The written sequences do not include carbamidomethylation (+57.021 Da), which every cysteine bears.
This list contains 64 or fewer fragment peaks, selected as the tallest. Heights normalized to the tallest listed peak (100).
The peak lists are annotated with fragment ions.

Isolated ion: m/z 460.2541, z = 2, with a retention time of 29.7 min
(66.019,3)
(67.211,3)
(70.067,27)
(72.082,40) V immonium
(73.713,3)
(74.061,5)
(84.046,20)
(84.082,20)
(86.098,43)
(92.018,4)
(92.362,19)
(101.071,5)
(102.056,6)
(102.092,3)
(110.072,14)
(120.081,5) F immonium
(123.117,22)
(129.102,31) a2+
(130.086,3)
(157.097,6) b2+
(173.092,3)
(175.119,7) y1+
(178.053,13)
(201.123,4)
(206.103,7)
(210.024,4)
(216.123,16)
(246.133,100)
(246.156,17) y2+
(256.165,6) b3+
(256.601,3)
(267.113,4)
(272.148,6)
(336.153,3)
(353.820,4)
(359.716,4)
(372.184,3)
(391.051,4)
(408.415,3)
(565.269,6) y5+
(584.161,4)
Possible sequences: {"GVVVGFDAR": 0.98}
Mods: none
Precursor mass error: +1.4 ppm
Share of listed intensity explained: 24%
Order taken from the database: G1-V2, G5-D7

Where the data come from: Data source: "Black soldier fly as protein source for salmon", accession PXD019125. The biological material was derived from Salmo salar. Conditions of this sample: material: skin mucus; time: 7 weeks of feeding. Protease for the digest: trypsin. Instrument: Q Exactive; fragmentation: HCD.